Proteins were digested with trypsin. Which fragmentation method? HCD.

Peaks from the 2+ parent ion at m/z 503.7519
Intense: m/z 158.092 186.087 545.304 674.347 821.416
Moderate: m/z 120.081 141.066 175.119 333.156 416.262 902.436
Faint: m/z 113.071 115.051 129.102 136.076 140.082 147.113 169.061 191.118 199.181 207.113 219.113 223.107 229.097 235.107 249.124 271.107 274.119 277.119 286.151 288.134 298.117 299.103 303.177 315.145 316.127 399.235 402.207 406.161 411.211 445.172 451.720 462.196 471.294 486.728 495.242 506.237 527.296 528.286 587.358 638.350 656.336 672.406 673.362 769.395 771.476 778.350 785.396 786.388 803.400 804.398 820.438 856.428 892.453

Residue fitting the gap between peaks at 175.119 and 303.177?
The gap comes to 128.058. The residue that fits is glutamine (Q), residue mass 128.059.

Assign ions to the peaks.
- 175.12: y1
- 303.18: y2
- 416.26: y3
- 545.30: y4
- 674.35: y5
- 821.42: y6
- 411.21: y6 2+
- 892.45: y7
- 186.09: b2
- 333.16: b3
- 462.20: b4
- 286.15: y2-NH3
- 399.24: y3-NH3
- 527.30: y4-H2O
- 656.34: y5-H2O
- 803.40: y6-H2O
- 402.21: y6-H2O 2+
- 169.06: b2-NH3
- 315.15: b3-H2O
- 316.13: b3-NH3
- 445.17: b4-NH3
- 158.09: a2
- 495.24: p-NH3 2+
- 191.12: internal-AF-CO
- 219.11: internal-AF
- 249.12: internal-FQ(deam)-CO
- 277.12: internal-FQ(deam)
- 406.16: internal-FQ(deam)E
- 120.08: F immonium

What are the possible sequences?
- NAFQ(deam)ELQR (confidence 99%)

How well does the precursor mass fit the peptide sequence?
Referenced to the computed m/z of 503.7513, the error is +1.3 ppm.